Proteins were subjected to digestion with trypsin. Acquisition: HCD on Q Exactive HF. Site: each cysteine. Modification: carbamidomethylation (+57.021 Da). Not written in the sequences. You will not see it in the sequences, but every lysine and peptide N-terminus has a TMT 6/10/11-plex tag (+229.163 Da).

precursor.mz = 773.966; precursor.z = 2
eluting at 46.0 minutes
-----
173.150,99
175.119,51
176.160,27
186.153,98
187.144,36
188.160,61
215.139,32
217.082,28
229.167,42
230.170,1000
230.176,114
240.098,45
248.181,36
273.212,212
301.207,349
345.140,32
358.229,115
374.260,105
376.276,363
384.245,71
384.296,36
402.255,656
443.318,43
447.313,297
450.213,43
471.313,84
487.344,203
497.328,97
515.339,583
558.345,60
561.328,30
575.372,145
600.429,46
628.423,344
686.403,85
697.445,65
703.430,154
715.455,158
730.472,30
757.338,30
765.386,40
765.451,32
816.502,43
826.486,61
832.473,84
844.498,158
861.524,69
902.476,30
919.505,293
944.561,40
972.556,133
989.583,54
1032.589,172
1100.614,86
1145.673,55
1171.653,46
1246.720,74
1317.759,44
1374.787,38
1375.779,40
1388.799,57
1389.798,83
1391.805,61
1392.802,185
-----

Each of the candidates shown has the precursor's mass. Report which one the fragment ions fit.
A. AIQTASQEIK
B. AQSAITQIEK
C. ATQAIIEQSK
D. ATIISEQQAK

Which one? D, ATIISEQQAK. Compare the matched b and y ions: 4 for A, 4 for B, 6 for C and 18 for D.

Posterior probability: 0.99
Interpreted peaks:
| m/z | ion |
|---|---|
| 187.144 | int. TI-CO |
| 215.139 | int. TI |
| 217.082 | int. SE |
| 230.170 | tag ion |
| 273.212 | a1 |
| 301.207 | b1 |
| 345.140 | int. SEQ |
| 374.260 | a2 |
| 376.276 | y1 |
| 384.245 | b2-H2O |
| 402.255 | b2 |
| 447.313 | y2 |
| 487.344 | a3 |
| 497.328 | b3-H2O |
| 515.339 | b3 |
| 558.345 | y3-NH3 |
| 575.372 | y3 |
| 600.429 | a4 |
| 628.423 | b4 |
| 686.403 | y4-NH3 |
| 697.445 | b5-H2O |
| 703.430 | y4 |
| 715.455 | b5 |
| 765.451 | p-NH3++ |
| 816.502 | a6 |
| 826.486 | b6-H2O |
| 832.473 | y5 |
| 844.498 | b6 |
| 902.476 | y6-NH3 |
| 919.505 | y6 |
| 944.561 | a7 |
| 972.556 | b7 |
| 1032.589 | y7 |
| 1100.614 | b8 |
| 1145.673 | y8 |
| 1171.653 | b9 |
| 1246.720 | y9 |